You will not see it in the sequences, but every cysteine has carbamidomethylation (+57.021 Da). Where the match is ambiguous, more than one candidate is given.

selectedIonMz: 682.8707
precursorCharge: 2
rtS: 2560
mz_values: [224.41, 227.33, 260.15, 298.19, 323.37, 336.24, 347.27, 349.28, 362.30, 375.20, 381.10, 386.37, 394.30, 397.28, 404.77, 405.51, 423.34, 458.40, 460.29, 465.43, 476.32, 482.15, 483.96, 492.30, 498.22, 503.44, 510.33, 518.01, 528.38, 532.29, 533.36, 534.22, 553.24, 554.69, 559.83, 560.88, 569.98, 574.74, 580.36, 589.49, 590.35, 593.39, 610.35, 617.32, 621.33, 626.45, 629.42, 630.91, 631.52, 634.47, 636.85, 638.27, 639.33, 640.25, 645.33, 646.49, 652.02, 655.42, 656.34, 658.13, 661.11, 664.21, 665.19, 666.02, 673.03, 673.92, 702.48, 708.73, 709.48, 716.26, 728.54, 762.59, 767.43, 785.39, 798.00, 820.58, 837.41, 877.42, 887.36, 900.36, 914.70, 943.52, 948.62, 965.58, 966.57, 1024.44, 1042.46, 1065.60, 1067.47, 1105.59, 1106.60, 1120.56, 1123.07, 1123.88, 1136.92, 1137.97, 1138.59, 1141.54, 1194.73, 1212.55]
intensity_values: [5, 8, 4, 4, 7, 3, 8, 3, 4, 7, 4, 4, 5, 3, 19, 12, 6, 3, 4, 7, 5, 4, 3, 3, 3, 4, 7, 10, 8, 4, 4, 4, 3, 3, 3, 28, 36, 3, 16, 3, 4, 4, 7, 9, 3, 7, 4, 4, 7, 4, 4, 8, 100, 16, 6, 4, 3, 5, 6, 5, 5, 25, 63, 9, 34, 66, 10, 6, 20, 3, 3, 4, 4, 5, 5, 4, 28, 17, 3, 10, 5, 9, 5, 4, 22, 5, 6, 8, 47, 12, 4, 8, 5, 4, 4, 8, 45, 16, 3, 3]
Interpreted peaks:
323.37,y3
394.30,y4
465.43,y5
580.36,y6
709.48,y7
837.41,y8
966.57,y9
1067.47,y10
1138.59,y11
569.98,y11++
298.19,b3
528.38,b5
656.34,b6
785.39,b7
900.36,b8
1042.46,b10
1141.54,b11
1212.55,b12
1120.56,y11-H2O
560.88,y11-H2O++
617.32,y12-H2O++
510.33,b5-H2O
638.27,b6-H2O
639.33,b6-NH3
767.43,b7-H2O
1024.44,b10-H2O
673.92,precursor-H2O++
640.25,b6-NH3 isotope
Rank 1: LLATEQEDAAVAK(+6.02) (firm, 99%)
Elemental formula: C52[13C]6H99N15O22
Calculated mass: 1363.7290 Da
Error: -1.6 ppm
Explained intensity: 52%
Bonds covered: 11 of 12
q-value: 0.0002
From protein: Ribosome-binding protein 1 (Rrbp1, Q99PL5)
Protein positions: 911-923
Precursor neutral mass: 1363.727 Da
Order not fixed by the main ion series: none

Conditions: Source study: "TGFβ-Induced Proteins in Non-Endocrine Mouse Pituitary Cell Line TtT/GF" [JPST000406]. Sample organism: Mus musculus. Sample conditions: strain: TtT/GF; material: cultured cells; silac mix: vehicle (light) and TGFβ (heavy); fraction: fraction 2. For digestion, trypsin was used. Instrument = LTQ Orbitrap. Fragment masses are of low resolution, good to about 0.5 m/z.